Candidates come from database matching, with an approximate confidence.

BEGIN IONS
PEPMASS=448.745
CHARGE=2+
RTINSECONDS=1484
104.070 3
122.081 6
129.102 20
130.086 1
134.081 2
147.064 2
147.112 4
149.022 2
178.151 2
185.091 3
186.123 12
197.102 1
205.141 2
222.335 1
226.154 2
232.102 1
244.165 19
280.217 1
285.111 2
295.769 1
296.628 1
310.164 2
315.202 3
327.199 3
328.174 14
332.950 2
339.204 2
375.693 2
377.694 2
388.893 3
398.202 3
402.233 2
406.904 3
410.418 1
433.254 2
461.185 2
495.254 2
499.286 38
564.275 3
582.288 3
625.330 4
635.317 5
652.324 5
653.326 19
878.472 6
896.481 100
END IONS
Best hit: (-17.03)-QTGKPSAPK
Probability correct: 0.99
Alternative assignments: none
Modified residues: cyclisation to pyroglutamate on the N-terminus; Molecular formula: C39H65N11O13; Calculated monoisotopic mass: 895.4763 Da; Organism: Homo sapiens; Measured neutral mass: 895.475 Da; Order not fixed by the main ion series: Q1-K4
Explained peaks:
- 129.102: y1-H2O+
- 130.086: y1-NH3+
- 147.112: y1+
- 185.091: a2+
- 226.154: y2-H2O+
- 244.165: y2+
- 315.202: y3+
- 375.693: b8++
- 398.202: b4+
- 402.233: y4+
- 495.254: b5+
- 499.286: y5+
- 564.275: b6-H2O+
- 582.288: b6+
- 625.330: a7+
- 635.317: b7-H2O+
- 653.326: b7+
- 896.481: precursor+

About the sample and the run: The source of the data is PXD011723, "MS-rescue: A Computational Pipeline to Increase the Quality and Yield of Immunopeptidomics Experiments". The material is from Homo sapiens. Sample conditions: strain: Jurkat; material: cells; health: T-cell acute lymphoblastic leukemia; treatment: lysis with Triton X-100; dose: 0.113% (w/v); detergent concentration: high relative to critical micelle concentration; extract: HLA class I immunoprecipitation (W6/32); fraction: pooled even fractions. These are peptides measured without any protease digest. Spectra were acquired on Orbitrap Fusion Lumos.